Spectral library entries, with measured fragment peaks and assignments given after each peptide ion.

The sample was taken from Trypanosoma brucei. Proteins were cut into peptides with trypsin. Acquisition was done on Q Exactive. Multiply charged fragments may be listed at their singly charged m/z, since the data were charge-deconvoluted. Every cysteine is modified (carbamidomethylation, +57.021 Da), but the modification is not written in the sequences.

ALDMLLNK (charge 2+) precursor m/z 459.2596
110.07 (0.019), 120.08 (0.812), 129.10 (0.158) <y1-H2O>
130.09 (0.058) <y1-NH3>, 133.09 (0.352), 136.08 (0.027)
140.07 (0.021), 147.11 (0.094) <y1>, 157.13 (0.938) <a2>
168.07 (0.019), 169.13 (0.036), 173.06 (0.034)
173.13 (0.222), 175.12 (0.054), 177.11 (0.077)
183.15 (0.038), 185.13 (0.202) <b2>, 185.16 (0.052)
197.13 (0.029), 199.18 (0.029), 201.12 (0.060)
203.10 (0.057), 209.09 (0.024), 217.14 (0.020)
219.08 (0.070), 225.04 (0.030), 226.12 (0.057)
227.18 (0.024), 229.12 (0.044), 231.10 (0.044)
239.10 (0.028), 242.15 (0.045), 243.15 (0.156) <y2-H2O>
244.13 (0.054) <y2-NH3>, 247.07 (0.228), 261.16 (0.318) <y2>
275.10 (0.055), 289.16 (0.052), 292.13 (0.041)
299.06 (0.031), 300.16 (0.114) <b3>, 320.12 (0.294)
333.19 (0.030), 339.20 (0.022), 357.21 (0.025) <y3-NH3>
360.16 (0.300) <internal LDM>, 374.24 (0.176) <y3>, 388.23 (0.047)
467.28 (0.028), 468.26 (0.039), 473.24 (0.045) <internal LDML>
473.31 (0.019), 485.28 (1.000), 487.33 (0.116) <y4>
598.37 (0.194), 602.37 (0.021), 618.36 (0.159) <y5>
687.42 (0.049), 703.40 (0.048), 714.45 (0.024)
715.46 (0.103), 716.37 (0.023) <y6-NH3>, 733.39 (0.560) <y6>
846.47 (0.027) <y7>
Assignment confidence: very strong, 99%